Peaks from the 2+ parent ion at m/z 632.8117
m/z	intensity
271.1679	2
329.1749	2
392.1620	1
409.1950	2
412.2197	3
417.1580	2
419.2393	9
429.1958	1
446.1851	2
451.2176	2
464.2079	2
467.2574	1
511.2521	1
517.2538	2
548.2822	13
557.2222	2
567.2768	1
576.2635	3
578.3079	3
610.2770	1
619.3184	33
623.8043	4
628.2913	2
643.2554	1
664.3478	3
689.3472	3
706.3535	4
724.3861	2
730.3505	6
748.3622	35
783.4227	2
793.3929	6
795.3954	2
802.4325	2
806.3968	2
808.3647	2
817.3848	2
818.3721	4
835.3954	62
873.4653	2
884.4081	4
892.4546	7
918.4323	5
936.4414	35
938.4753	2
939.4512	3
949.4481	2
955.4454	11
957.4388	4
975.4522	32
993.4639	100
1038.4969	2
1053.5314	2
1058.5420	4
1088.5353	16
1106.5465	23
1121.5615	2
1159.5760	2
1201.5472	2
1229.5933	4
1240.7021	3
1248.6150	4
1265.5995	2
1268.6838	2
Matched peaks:
419.24,y3
548.28,y4
619.32,y5
748.36,y6
835.40,y7
936.44,y8
993.46,y9
1106.55,y10
517.25,b6
730.35,y6-H2O
817.38,y7-H2O
818.37,y7-NH3
409.20,y7-H2O^2
918.43,y8-H2O
975.45,y9-H2O
1088.54,y10-H2O
1159.58,y11-H2O
412.22,b5-H2O
628.29,b7-H2O
623.80,precursor-H2O^2
417.16,internal SEAE
Likeliest peptide: SALGTSEAEMLR (99%)
Theoretical neutral mass: 1263.6129 Da
Share of listed intensity explained: 77%
Backbone bonds with an ion: 8 of 11
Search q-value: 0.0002
Precursor neutral mass: 1263.609 Da
Order not shown by the fragments: S1-A2, M10-R12

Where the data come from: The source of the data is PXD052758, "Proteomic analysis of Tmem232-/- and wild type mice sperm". The biological material was derived from Mus musculus. Conditions of this sample: material: sperm from caudal epididymis; time: 8 weeks old; multiplexed genotypes: Tmem232 knockout and wild type. Cleaved with trypsin. Instrument of acquisition: timsTOF Pro. The software merged each recognised isotope cluster into one peak at charge 1.